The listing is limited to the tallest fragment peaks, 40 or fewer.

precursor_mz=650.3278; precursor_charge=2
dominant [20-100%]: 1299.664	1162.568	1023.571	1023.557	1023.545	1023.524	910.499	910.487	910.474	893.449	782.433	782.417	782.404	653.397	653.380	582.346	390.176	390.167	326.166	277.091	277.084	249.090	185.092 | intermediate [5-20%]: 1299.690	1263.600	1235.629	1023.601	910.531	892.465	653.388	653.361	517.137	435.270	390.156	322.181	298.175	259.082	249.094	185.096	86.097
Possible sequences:
1. M(+15.99)EIQEAFLRF - 99%
PTMs: oxidation on M1 | Formula: C59H90N14O17S | Calculated monoisotopic mass: 1298.6329 Da | Error: +6.3 ppm | Intensity explained: 37% | Bond coverage: 5 of 9 | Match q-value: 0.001 | Source protein: DENN domain-containing protein 4C (DENND4C, Q5VZ89) | Residues: 560-569 | Order not fixed by the main ion series: M1-E2, A6-F7, L8-F10
Matched peaks: imm(L/I) (86.097), a2 (249.090), b2 (277.084), b3 (390.167), y3 (435.270), y5 (653.380), y6 (782.417), y7-18 (892.465), y7-17 (893.449), y7 (910.474), y8 (1023.557)

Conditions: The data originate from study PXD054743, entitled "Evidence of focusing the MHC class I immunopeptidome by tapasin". The sample comes from Homo sapiens. Sample conditions: strain: LCL 721.220; material: B-lymphoblast cell line; genotype: HLA-B*44:05 W147A mutant with tapasin; extract: MHC class I immunoaffinity purified peptides, acid eluted; fraction: 1. Prep note: protease digestion skipped. The data come from TripleTOF 5600.